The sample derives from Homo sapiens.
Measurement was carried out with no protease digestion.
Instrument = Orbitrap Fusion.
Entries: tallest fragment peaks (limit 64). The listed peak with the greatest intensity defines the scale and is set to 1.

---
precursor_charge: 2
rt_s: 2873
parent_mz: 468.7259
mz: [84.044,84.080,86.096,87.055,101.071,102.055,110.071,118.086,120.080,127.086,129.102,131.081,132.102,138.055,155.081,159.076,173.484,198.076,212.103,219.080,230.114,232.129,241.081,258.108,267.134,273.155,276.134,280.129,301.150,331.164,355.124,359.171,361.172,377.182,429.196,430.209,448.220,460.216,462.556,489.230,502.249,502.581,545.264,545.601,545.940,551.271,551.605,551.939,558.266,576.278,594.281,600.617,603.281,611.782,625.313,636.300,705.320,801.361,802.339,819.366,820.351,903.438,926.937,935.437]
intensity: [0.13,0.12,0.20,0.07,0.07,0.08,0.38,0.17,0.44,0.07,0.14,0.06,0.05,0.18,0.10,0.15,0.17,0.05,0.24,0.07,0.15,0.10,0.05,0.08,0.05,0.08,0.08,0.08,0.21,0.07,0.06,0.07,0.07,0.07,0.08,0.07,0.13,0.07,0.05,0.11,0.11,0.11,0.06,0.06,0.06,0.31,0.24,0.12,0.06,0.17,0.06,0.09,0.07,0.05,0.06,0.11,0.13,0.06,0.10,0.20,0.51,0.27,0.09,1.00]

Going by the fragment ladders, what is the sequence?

Precursor: m/z 468.7259; charge: 2+; neutral mass: 935.437 Da.

Here is the y series, read from the C-terminus and starting from water plus a proton (19.018):
y1 118.086: +99.068 = V
y2 232.129: +114.043 = N
y3 361.172: +129.043 = E
y4 489.230: +128.058 = Q
y5 636.300: +147.070 = F
Beyond the last y ion, up to the whole peptide (MH+): 300.14 = unidentified residues

b ions: N-terminus first, starting mass one proton (1.007):
b2 159.076: +158.069 = tentatively A + S, or G + T, order unknown
b3 230.114: +71.038 = A
b4 301.150: +71.036 = A
b5 448.220: +147.070 = F
b6 576.278: +128.058 = Q
b7 705.320: +129.042 = E
b8 819.366: +114.046 = N
Beyond the last b ion, up to the whole peptide (MH+, less water): 99.07 = V

What the steps support is {158.069}AAFQENV; they leave the rest open.

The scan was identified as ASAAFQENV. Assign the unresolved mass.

AS weighs 158.069, for the gap of 158.069.
Its calculated mass is 935.435 Da, and the precursor gives 935.437.

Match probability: 0.99
What each peak is: [(84.04, "imm(E-H2O)"), (87.06, "imm(N)"), (101.07, "imm(Q)"), (102.06, "imm(E)"), (118.09, "y1"), (120.08, "imm(F)"), (131.08, "a2"), (159.08, "b2"), (212.10, "b3-H2O"), (230.11, "b3"), (232.13, "y2"), (273.16, "a4"), (301.15, "b4"), (361.17, "y3"), (377.18, "internal-SAAF"), (430.21, "b5-H2O"), (448.22, "b5"), (460.22, "precursor-NH3 2+"), (489.23, "y4"), (558.27, "b6-H2O"), (576.28, "b6"), (636.30, "y5"), (705.32, "b7"), (802.34, "b8-NH3"), (819.37, "b8")]